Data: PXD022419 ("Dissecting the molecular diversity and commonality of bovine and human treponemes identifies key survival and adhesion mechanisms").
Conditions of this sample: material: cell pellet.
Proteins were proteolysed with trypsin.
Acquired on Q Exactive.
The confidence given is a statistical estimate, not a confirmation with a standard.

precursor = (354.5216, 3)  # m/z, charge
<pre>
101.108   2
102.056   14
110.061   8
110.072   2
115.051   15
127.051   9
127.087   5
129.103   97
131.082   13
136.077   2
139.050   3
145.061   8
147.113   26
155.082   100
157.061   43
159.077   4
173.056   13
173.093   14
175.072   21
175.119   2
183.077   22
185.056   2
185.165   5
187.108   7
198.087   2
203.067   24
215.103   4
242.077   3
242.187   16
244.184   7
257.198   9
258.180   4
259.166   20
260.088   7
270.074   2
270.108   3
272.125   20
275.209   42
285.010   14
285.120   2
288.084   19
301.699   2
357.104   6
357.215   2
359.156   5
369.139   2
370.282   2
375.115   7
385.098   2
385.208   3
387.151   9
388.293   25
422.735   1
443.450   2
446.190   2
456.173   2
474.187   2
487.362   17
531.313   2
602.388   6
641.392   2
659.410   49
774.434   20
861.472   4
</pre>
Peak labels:
y1 +K 147.113
y2 +K 275.209
y3 +I 388.293
y4 +V 487.362
y4 2+ 244.184
y5 +D 602.388
y5 2+ 301.699
y6 +G 659.410
y7 +D 774.434
y8 +S 861.472
y1-H2O 129.103
y2-H2O 257.198
y2-NH3 258.180
y3-H2O 370.282
b2-H2O 183.077
b3-H2O 270.108
a1 102.056
a2 173.093
int SDG-H2O 242.077
int SDG 260.088
int GDV 272.125
int DGD 288.084
int SDGD 375.115
int GDVI 385.208
int DGDV 387.151
imm K 101.108
Proposed peptides:
- EASDGDVIKK - 99%
Modified residues: none
Chemical formula: C44H76N12O18
Theoretical neutral mass: 1060.5401 Da
Source protein: Protein-glutamate methylesterase/protein-glutamine glutaminase (cheB, A0A0B7GRT4)
Residues: 244-253
Neutral mass: 1060.543 Da
Order not fixed by the main ion series: E1-A2